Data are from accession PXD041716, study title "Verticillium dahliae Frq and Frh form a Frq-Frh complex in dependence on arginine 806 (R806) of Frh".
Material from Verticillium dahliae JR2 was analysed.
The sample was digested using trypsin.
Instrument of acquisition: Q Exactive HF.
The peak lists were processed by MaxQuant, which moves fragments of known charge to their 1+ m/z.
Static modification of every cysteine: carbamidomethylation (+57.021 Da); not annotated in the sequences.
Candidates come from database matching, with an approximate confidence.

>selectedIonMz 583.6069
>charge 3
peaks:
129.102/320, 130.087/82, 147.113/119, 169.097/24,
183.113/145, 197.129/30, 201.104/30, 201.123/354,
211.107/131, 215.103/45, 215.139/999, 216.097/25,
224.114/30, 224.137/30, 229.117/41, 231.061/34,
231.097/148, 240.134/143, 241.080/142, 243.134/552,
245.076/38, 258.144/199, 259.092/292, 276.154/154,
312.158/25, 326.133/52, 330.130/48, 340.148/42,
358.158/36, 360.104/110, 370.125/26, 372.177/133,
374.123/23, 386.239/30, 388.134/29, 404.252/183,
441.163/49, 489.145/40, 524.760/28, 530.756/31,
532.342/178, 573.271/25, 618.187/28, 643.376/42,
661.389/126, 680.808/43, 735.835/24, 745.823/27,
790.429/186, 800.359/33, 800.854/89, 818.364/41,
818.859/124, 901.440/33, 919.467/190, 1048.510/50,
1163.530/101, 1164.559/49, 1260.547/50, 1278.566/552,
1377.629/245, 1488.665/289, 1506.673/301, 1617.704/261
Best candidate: IEEVDDEEEEKKEK
Chance of being right: 99%
Modified residues: none
Theoretical neutral mass: 1747.8000 Da
Explained intensity: 87%
Bond coverage: 13 of 13
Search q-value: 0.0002
Residues the ladder does not order: none
Ions assigned: {"y1-H2O": 129.102, "y1-NH3": 130.087, "y1": 147.113, "internal EV-CO": 201.123, "internal EV-H2O": 211.107, "internal VD": 215.103, "a2": 215.139, "internal EV": 229.117, "internal DD": 231.061, "internal EE-CO": 231.097, "internal EE-H2O": 241.080, "b2": 243.134, "internal DE": 245.076, "y2-H2O": 258.144, "internal EE": 259.092, "y2": 276.154, "internal VDD": 330.130, "internal EEV-H2O": 340.148, "internal EEV": 358.158, "internal DDE": 360.104, "internal EEE-H2O": 370.125, "b3": 372.177, "y3-H2O": 386.239, "internal EEE": 388.134, "y3": 404.252, "internal DDEE": 489.145, "y8^2+": 524.760, "y4": 532.342, "y9-H2O^2+": 573.271, "y5-H2O": 643.376, "y5": 661.389, "y11-NH3^2+": 680.808, "y6": 790.429, "y13^2+": 818.364, "y7": 919.467, "y8": 1048.510, "y9": 1163.530, "y10-H2O": 1260.547, "y10": 1278.566, "y11": 1377.629, "y12-H2O": 1488.665, "y12": 1506.673, "y13-H2O": 1617.704}